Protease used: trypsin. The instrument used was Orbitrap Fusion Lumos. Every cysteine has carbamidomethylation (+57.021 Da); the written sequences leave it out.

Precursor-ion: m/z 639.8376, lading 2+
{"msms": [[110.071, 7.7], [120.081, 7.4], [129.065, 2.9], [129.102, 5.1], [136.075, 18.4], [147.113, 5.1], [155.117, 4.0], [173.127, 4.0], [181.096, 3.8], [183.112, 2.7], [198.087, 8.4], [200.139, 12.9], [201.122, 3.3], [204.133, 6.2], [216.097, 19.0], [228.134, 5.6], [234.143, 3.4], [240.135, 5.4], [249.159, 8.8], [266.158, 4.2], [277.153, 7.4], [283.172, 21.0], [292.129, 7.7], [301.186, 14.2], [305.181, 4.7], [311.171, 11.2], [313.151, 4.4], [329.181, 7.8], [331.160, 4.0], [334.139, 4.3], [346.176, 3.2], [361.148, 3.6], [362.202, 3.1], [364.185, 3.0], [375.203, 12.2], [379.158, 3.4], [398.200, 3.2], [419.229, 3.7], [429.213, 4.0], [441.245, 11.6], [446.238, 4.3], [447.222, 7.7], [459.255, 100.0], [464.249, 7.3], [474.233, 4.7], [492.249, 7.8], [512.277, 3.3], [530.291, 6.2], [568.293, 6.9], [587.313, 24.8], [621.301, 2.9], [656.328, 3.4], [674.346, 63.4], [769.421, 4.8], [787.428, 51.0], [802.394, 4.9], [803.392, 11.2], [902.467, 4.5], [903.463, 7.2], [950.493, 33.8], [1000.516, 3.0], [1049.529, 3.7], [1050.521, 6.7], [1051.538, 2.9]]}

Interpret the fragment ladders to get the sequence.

The precursor ion at m/z 639.8376 carries charge 2+, so its neutral mass is 1277.661 Da.

With water plus a proton (19.018) as the starting point, the y ladder from the C-terminus reads:
y1 147.113: +128.095 = K
y2 204.133: +57.020 = G
y3 305.181: +101.048 = T
y4 362.202: +57.021 = G
y5 459.255: +97.053 = P
y6 530.291: +71.036 = A
y7 587.313: +57.022 = G
y8 674.346: +87.033 = S
y9 787.428: +113.082 = L/I
y10 950.493: +163.065 = Y
Remaining mass between the last y ion and MH+: 328.17 = residues left unassigned

Reading the b ions from the N-terminus, with a proton (1.007) as the start:
b(n) 129.065: +128.058 = maybe Q, or A + G; order not shown
b(n) 216.097: +87.032 = S
b(n) 329.181: +113.084 = L/I
b(n) 492.249: +163.068 = Y

From these steps alone: <gap 128.058>SLYLSGAPGTGK. I and L are not distinguished.

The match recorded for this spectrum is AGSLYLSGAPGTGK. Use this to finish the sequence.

128.058 = AG (calculated 128.059)
Peptide mass: 1277.662 Da (calculated).

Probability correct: 99%
Labelled peaks: 129.065 = b2; 129.102 = y1-H2O; 136.075 = imm Y; 147.113 = y1; 173.127 = int(SL-CO); 183.112 = int(SL-H2O); 198.087 = b3-H2O; 201.122 = int(SL); 204.133 = y2; 216.097 = b3; 249.159 = int(LY-CO); 277.153 = int(LY); 301.186 = a4; 305.181 = y3; 311.171 = b4-H2O; 313.151 = int(SGAP); 329.181 = b4; 346.176 = int(SLY-H2O); 362.202 = y4; 364.185 = int(SLY); 441.245 = y5-H2O; 459.255 = y5; 464.249 = a5; 474.233 = b5-H2O; 492.249 = b5; 512.277 = y6-H2O; 530.291 = y6; 587.313 = y7; 656.328 = y8-H2O; 674.346 = y8; 769.421 = y9-H2O; 787.428 = y9; 950.493 = y10